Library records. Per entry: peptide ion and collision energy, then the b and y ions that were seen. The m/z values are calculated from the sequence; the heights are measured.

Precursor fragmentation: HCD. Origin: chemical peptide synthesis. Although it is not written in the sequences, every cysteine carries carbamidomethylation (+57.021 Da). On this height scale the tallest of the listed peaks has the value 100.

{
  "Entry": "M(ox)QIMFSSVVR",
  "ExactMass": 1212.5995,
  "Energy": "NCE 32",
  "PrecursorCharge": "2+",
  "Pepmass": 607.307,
  "masses": [175.119,274.187,276.101,389.185,460.288,547.320,694.388,825.429,938.513,1066.571],
  "heights": [14,4,42,28,5,28,51,100,72,9],
  "ann": ["y1","y2","b2","b3","y4","y5","y6","y7","y8","y9"]
}

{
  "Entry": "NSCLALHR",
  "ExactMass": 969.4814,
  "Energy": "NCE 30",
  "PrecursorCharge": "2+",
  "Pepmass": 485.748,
  "masses": [175.119,202.082,305.195,312.178,362.113,385.211,425.262,428.727,475.197,496.299,546.234,609.383,769.414,796.377,856.446],
  "heights": [40,26,2,34,28,29,45,45,5,100,5,84,79,3,13],
  "ann": ["y1","b2","y5++","y2","b3","y6++","y3","y7++","b4","y4","b5","y5","y6","b7","y7"]
}

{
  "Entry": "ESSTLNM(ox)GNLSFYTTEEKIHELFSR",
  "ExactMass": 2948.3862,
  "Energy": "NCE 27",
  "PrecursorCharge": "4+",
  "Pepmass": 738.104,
  "masses": [175.119,217.082,304.114,394.706,405.162,409.219,463.577,497.260,515.296,518.246,522.303,551.614,579.817,600.637,629.648,632.289,644.338,651.346,667.342,694.862,705.357,724.364,745.386,773.376,788.405,811.390,826.918,849.085,882.767,900.452,943.968,950.388,1000.510,1029.584,1057.531,1063.472,1086.042,1158.627,1159.560,1216.581,1297.573],
  "heights": [5,10,3,7,6,5,4,10,5,10,8,19,9,21,15,5,13,8,13,50,7,29,94,35,15,94,100,21,7,74,100,9,29,3,8,5,33,4,4,5,4],
  "ann": ["y1","b2","b3","y6++","b4","y3","y11+++","y12+++","y8++","b5","y4","y13+++","y9++","y14+++","y15+++","b6","y10++","y5","y16+++","y11++","y17+++","y18+++","y12++","y19+++","y6","y20+++","y13++","y21+++","y22+++","y14++","y15++","b9","y16++","y8","y17++","b10","y18++","y9","y19++","y20++","b12"]
}

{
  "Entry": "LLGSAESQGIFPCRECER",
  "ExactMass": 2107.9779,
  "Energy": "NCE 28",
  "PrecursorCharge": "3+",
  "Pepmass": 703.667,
  "masses": [175.119,227.175,284.197,371.229,442.266,503.713,577.247,633.790,662.300,726.330,769.846,834.367,869.885,913.401,941.912,998.454],
  "heights": [2,16,4,1,1,3,3,1,6,4,15,14,13,12,100,10],
  "ann": ["y1","b2","b3","b4","b5","y7++","y8++","y9++","y10++","y11++","y12++","y13++","y14++","y15++","y16++","y17++"]
}

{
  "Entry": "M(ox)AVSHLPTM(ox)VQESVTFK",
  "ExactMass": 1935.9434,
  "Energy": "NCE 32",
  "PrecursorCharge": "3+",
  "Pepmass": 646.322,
  "masses": [147.113,219.080,294.181,318.148,395.229,427.215,500.733,542.239,581.329,641.821,655.323,710.372,838.430,937.499,1000.459,1084.534,1099.527,1282.635],
  "heights": [50,32,40,36,64,30,38,14,54,45,55,87,100,80,25,26,9,55],
  "ann": ["y1","b2","y2","b3","y3","b8++","b9++","b5","y5","y11++","b6","y6","y7","y8","b9","y9","b10","y11"]
}

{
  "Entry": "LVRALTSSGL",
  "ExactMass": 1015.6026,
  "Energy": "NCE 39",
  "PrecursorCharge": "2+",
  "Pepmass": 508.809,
  "masses": [132.102,189.123,213.160,276.155,277.195,327.719,363.187,369.261,371.235,440.298,464.235,553.382,654.430,741.462,804.457,828.494,885.515,903.526],
  "heights": [100,91,8,13,2,3,1,26,6,16,1,30,19,19,12,18,36,4],
  "ann": ["y1","y2","b2","y3","b5++","b6++","y4","b3","b7++","b4","y5","b5","b6","b7","y8","b8","b9","y9"]
}

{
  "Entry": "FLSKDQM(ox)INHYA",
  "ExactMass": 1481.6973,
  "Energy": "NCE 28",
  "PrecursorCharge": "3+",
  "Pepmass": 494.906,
  "masses": [253.118,261.160,348.192,360.190,390.177,504.216,504.220,547.271,568.264,591.314,611.780,617.304,668.322,764.340,892.398,1007.425],
  "heights": [19,15,2,1,9,11,11,1,16,2,100,8,35,5,4,15],
  "ann": ["y2","b2","b3","b6++","y3","y8++","y4","b9++","y9++","b5","y10++","y5","y11++","y6","y7","y8"]
}

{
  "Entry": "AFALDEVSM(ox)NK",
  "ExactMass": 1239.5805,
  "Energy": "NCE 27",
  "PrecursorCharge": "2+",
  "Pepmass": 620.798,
  "masses": [147.113,219.113,261.156,290.150,403.234,408.191,476.226,495.223,511.745,518.261,585.279,594.292,647.304,723.334,746.372,838.361,951.445,1022.482],
  "heights": [15,93,10,100,9,12,6,40,8,4,9,29,4,34,8,94,60,76],
  "ann": ["y1","b2","y2","b3","b4","y3","y8++","y4","y9++","b5","y10++","y5","b6","y6","b7","y7","y8","y9"]
}

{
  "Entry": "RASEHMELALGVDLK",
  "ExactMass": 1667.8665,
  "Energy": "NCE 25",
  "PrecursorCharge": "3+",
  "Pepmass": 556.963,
  "masses": [147.113,260.197,291.143,315.178,356.663,375.224,421.185,444.220,474.292,477.727,513.245,531.314,544.805,569.787,581.279,598.298,613.334,644.398,647.832,705.346,712.320,715.435,761.888,828.519,841.362,954.446,957.562,1025.483,1088.602],
  "heights": [19,58,44,1,27,5,100,12,2,75,83,35,7,27,44,24,2,31,6,63,4,35,3,33,6,3,22,7,7],
  "ann": ["y1","y2","b5++","b3","b6++","y3","b7++","b4","y4","b8++","b9++","y5","y10++","b10++","b5","b11++","y11++","y6","b12++","b13++","b6","y7","b14++","y8","b7","b8","y9","b9","y10"]
}

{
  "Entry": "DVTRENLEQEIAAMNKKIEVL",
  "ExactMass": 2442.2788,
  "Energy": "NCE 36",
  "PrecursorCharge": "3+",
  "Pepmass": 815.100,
  "masses": [132.102,215.103,231.170,316.150,358.172,414.714,472.251,479.235,523.307,543.265,558.826,601.294,601.392,607.786,615.368,664.328,699.847,715.337,729.487,828.421,957.464,974.570,986.002,986.525,1042.544,1045.607,1085.522,1107.065,1116.645,1214.565,1229.729,1327.649,1398.686],
  "heights": [16,19,21,3,8,12,9,24,8,19,7,9,12,56,11,6,4,44,8,70,100,7,6,15,6,9,34,6,14,78,4,6,4],
  "ann": ["y1","b2","y2","b3","b6++","b7++","b4","b8++","y9++","b9++","y10++","b5","y5","b10++","y11++","b11++","b12++","b6","y6","b7","b8","y8","b17++","y17++","b18++","y9","b9","b19++","y10","b10","y11","b11","b12"]
}

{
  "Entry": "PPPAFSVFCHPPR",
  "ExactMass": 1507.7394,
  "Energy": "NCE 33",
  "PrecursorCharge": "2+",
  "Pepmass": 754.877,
  "masses": [175.119,195.113,272.172,363.203,369.224,500.245,506.283,510.271,573.779,609.298,657.824,666.314,706.351,813.382,912.451,999.483,1146.551,1217.588,1314.641,1411.694],
  "heights": [11,6,3,3,16,5,3,3,4,5,32,6,100,11,5,11,8,6,33,5],
  "ann": ["y1","b2","y2","b4","y3","y8++","y4","b5","y9++","y10++","y11++","y5","y12++","y6","y7","y8","y9","y10","y11","y12"]
}

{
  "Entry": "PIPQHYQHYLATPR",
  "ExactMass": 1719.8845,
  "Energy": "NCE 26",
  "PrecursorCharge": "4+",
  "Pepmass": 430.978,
  "masses": [175.119,211.144,272.172,287.161,334.503,360.706,373.219,388.858,429.235,444.257,471.906,493.264,501.251,504.257,541.951,557.341,574.796,582.783,643.325,707.355,720.404,755.881,857.463,864.436],
  "heights": [5,20,8,1,1,1,9,3,8,45,1,5,21,100,7,38,7,9,26,1,15,1,3,3],
  "ann": ["y1","b2","y2","b5++","b8+++","y6++","y3","b9+++","y7++","y4","y11+++","y8++","b8++","y12+++","y13+++","y5","y9++","b9++","y10++","y11++","y6","y12++","y7","b7"]
}

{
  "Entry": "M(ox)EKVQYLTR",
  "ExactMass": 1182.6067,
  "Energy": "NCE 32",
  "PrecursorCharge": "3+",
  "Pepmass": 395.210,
  "masses": [138.587,175.119,195.129,252.628,276.167,276.661,277.085,340.690,389.251,405.180,454.272,504.249,505.255,518.793,552.314,632.307,680.373,779.441,795.371],
  "heights": [1,33,3,1,90,2,5,1,100,2,5,4,2,1,78,3,27,13,1],
  "ann": ["y2++","y1","y3++","b4++","y2","y4++","b2","y5++","y3","b3","y7++","b4","b8++","y8++","y4","b5","y5","y6","b6"]
}

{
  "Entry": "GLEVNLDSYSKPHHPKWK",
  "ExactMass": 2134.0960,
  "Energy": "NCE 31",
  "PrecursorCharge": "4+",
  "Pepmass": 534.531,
  "masses": [147.113,171.113,300.155,333.192,348.203,465.259,503.925,513.267,541.619,558.340,572.822,579.634,612.657,654.354,655.671,697.870,755.383,811.926,868.947],
  "heights": [29,64,26,7,8,8,20,8,13,29,13,27,46,18,27,68,100,45,54],
  "ann": ["y1","b2","b3","y2","y5++","y7++","y12+++","b5","y13+++","y4","y9++","y14+++","y15+++","y10++","y16+++","y11++","y12++","y13++","y14++"]
}